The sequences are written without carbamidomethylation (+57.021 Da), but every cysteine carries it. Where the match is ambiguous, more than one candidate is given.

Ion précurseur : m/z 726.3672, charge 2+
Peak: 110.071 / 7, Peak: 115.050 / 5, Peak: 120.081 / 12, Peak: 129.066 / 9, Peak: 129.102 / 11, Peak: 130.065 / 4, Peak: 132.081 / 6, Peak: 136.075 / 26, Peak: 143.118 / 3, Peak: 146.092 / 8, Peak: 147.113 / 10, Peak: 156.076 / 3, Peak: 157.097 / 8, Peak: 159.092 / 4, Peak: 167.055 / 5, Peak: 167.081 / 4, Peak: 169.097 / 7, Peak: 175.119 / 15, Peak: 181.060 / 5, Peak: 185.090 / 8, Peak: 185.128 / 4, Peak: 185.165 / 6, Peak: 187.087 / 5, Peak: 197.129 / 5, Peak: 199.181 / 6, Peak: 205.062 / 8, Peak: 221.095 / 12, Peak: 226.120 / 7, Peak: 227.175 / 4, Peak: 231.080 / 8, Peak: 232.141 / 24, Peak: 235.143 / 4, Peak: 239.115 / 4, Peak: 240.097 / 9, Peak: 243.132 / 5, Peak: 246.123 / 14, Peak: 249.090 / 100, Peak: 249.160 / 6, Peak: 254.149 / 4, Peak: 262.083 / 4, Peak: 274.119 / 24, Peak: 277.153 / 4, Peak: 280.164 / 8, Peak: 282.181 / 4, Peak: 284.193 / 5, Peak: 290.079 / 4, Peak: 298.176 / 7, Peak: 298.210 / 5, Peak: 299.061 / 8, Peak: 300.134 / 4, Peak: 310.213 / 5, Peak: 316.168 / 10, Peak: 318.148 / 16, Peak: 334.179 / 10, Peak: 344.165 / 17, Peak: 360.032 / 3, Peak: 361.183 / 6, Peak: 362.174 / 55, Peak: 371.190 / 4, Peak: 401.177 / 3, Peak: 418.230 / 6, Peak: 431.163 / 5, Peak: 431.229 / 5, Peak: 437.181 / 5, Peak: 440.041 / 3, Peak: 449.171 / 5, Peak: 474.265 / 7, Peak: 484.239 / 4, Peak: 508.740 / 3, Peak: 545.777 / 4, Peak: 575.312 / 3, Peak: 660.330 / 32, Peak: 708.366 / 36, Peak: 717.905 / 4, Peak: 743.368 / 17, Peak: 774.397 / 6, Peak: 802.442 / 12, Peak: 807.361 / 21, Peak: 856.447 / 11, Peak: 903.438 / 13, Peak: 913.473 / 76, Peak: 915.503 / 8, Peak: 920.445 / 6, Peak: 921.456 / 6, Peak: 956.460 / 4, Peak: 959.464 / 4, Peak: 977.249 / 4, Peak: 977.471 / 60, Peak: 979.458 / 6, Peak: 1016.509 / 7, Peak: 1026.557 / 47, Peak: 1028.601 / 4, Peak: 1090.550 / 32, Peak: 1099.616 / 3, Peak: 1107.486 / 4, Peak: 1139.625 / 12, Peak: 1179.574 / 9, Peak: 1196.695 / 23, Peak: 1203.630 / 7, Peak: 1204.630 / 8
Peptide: M(ox)TLLGLM(ox)GELEGR
Certainty: 0.99
Other contenders: -
Formula: C60H106N16O21S2
Precursor mass error: +2.7 ppm
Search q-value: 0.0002
Fragment assignments: 249.090 (b2), 913.473 (y9-CH4SO), 977.471 (y9), 362.174 (b3), 1026.557 (y10-CH4SO), 1090.550 (y10), 660.330 (y6), 232.141 (y2), 807.361 (y7), 743.368 (y7-CH4SO), 344.165 (b3-H2O), 318.148 (internal-GLM(ox)), 175.119 (y1), 221.095 (a2), 856.447 (y8-CH4SO), 334.179 (a3), 185.090 (b2-CH4SO), 231.080 (b2-H2O), 1204.630 (y11 iso1), 474.265 (y4), 298.176 (b3-CH4SO), 1203.630 (y11), 361.183 (y3), 921.456 (y8 iso1), 920.445 (y8), 431.229 (internal-LGLM(ox)), 959.464 (y9-H2O), 545.777 (y10++)

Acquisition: Peptides were produced with trypsin as the protease. Fragmentation was carried out by HCD, with Q Exactive as the instrument.